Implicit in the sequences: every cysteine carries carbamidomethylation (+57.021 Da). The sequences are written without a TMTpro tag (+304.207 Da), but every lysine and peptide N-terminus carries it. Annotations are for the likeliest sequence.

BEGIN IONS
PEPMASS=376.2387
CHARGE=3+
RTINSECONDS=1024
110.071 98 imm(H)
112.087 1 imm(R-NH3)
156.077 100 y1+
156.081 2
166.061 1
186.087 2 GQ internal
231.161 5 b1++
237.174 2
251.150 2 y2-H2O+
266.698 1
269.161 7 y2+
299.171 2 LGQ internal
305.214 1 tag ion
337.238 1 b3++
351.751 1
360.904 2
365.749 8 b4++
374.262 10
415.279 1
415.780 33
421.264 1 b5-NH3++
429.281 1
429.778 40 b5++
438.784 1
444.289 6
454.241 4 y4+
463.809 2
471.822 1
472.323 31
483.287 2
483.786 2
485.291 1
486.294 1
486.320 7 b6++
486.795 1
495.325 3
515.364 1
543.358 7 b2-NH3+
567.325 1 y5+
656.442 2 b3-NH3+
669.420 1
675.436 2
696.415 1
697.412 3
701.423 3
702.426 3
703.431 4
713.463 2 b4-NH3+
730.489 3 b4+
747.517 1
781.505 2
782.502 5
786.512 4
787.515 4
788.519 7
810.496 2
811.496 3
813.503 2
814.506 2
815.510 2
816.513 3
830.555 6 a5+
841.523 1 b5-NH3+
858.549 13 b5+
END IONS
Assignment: RVLGQLH - 0.99
Mods: only the fixed ones; Matched intensity: 66%; Cleavages seen: 6 of 6; Measured neutral mass: 1125.694 Da; Peptide ends: one end was not made by the enzyme; Residues the ladder does not order: none

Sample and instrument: Taxon: Mus musculus. Recorded for this sample: extract: streptavidin-enriched biotinylated proteins; fraction: fraction 1. The protease used was trypsin. Tandem mass spectra were obtained by HCD.